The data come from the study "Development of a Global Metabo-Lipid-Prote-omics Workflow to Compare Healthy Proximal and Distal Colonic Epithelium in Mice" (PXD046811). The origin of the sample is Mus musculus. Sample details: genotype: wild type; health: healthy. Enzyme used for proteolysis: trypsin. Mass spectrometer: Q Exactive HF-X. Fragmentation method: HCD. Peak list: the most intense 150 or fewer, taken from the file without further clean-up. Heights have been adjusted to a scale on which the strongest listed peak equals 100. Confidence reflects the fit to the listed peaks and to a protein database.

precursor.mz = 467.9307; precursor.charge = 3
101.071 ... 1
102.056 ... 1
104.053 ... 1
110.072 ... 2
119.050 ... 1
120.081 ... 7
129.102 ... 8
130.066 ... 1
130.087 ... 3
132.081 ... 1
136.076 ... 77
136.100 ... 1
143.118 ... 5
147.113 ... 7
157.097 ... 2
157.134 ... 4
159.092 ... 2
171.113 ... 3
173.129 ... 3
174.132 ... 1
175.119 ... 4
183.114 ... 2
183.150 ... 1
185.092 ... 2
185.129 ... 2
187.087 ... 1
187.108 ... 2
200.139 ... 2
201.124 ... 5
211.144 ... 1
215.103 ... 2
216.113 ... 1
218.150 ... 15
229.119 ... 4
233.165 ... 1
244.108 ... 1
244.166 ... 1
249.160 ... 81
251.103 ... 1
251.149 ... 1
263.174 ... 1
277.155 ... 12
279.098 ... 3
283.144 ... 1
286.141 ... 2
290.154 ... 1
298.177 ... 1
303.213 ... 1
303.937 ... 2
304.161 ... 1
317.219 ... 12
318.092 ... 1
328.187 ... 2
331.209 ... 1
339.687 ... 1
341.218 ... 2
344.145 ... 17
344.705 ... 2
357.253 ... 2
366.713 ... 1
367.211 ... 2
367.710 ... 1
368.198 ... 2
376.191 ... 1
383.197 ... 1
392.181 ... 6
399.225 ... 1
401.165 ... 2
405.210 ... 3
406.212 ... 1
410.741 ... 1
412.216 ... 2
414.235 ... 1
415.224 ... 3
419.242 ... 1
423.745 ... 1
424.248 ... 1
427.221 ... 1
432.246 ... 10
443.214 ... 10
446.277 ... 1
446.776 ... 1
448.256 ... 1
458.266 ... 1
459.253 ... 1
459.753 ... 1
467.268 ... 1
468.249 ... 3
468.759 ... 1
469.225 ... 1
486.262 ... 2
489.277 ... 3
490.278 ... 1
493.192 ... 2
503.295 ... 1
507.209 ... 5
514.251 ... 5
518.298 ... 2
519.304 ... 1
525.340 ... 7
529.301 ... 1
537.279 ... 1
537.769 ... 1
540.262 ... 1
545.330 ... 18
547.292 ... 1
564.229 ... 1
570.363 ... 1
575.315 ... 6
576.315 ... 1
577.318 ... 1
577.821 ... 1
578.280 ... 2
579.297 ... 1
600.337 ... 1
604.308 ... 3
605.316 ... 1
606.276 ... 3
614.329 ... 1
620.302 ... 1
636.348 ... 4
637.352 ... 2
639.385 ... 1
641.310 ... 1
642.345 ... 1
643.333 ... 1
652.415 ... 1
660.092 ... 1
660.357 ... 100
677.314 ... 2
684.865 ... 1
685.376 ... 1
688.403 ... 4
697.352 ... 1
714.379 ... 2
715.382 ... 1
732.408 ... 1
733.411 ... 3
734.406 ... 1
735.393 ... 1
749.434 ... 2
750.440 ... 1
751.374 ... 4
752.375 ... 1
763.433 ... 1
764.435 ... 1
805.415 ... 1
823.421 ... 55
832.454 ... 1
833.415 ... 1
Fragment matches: y1 175.119 | y2 304.161 | y3 405.210 | y4 518.298 | y5 575.315 | y6 688.403 | y6++ 344.705 | b4 458.266 | b5 529.301 | b6 600.337 | b7 714.379 | b8++ 414.235 | b12++ 614.329 | b7-NH3 697.352 | imm. E 102.056 | y3 M+1 406.212 | y4 M+1 519.304 | y5 M+1 576.315 | y5 M+2 577.318 | b7 M+1 715.382
Possible identities: {"KSELAANLGLTER": "90%"}
Backbone bonds with an ion: 9 of 12 | Protein match: Homeobox protein CDX-1 (Cdx1, P18111) | Position in protein: 184-196 | Protein's organism: Mus musculus | Measured neutral mass: 1400.770 Da
Apparently also in the isolation window: LYDIDVAK (2+, m/z 468.76): y1 147.113 | y2 218.150 | b2 277.155 | y3 317.219 | b3 392.181 | y4 432.246 | y5 545.330 | y6 660.357 | y7 823.421